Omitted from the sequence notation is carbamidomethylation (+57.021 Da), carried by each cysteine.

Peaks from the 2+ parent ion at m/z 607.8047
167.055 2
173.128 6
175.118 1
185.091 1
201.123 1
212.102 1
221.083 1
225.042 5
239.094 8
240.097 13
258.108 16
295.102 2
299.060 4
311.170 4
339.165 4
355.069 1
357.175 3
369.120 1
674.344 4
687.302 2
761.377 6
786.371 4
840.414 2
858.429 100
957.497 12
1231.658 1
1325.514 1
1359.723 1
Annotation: 858.43 -> y8 | 258.11 -> b2 | 240.10 -> b2-H2O | 957.50 -> y9 | 761.38 -> y7 | 674.34 -> y6 | 339.17 -> b3-H2O | 357.18 -> b3 | 840.41 -> y8-H2O | 175.12 -> y1 | 185.09 -> internal-PS
Likeliest peptide: EQVPSGAELER
Certainty: 99%
Molecular formula: C50H83N15O20
Theoretical neutral mass: 1213.5939 Da
Precursor error: +0.8 ppm
Explained intensity: 77%
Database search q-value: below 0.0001
Source protein: LIM domain only protein 7 (LMO7, Q8WWI1)
Precursor neutral mass: 1213.595 Da

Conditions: Biological source: Homo sapiens. Observational proteomic study comparing podocyte proteins in laser-microdissected glomeruli from kidney biopsies of adults with minimal change disease and primary focal segmental glomerulosclerosis against membranous nephropathy (proteinuric control) and time-zero kidney transplant biopsies (nonproteinuric control). Each case was processed and analysed separately by label-free LC-MS/MS. Proteolytic enzyme: trypsin. Tandem mass spectra were obtained on Q Exactive.